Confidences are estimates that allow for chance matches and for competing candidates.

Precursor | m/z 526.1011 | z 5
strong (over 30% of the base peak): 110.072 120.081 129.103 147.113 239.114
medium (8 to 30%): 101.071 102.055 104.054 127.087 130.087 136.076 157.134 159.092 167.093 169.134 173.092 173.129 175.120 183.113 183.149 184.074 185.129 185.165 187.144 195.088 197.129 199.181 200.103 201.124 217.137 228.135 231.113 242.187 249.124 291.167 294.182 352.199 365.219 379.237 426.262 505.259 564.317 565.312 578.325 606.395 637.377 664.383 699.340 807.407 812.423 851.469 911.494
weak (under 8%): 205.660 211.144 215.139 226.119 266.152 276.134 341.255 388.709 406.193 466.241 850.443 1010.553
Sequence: LKVPPALAQFQQVLDKNTAAQAFK (good, 90%)
Chemical formula: C121H196N32O33
Share of listed intensity explained: 35%
Bonds covered: 8 of 23
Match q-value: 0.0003
Residues whose order the peaks leave open: L1-K2, P4-A6, L7-K16, N17-A19, A20-Q21
Peak identities: {"Imm-Q": 101.07, "Imm-F": 120.08, "y1-H2O": 129.10, "y1-NH3": 130.09, "y1": 147.11, "y3++": 183.11, "b4-NH3++": 211.14, "b2": 242.19, "int PPA": 266.15, "y2": 294.18, "b3": 341.26, "y3": 365.22, "int PPAL": 379.24, "y5": 564.32, "b6": 606.40, "y8": 850.44}

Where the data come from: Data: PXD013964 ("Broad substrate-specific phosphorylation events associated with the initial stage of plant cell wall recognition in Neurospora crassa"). Sample source (organism): Neurospora crassa. The sample: strain: FGSC 2489; genotype: wild type; medium: Vogel's salts, pre-grown on 2% sucrose; treatment: D-galacturonic acid + L-rhamnose; dose: 1 mM each; time: 2 minute. For digestion, trypsin was used. Data acquired on Q Exactive.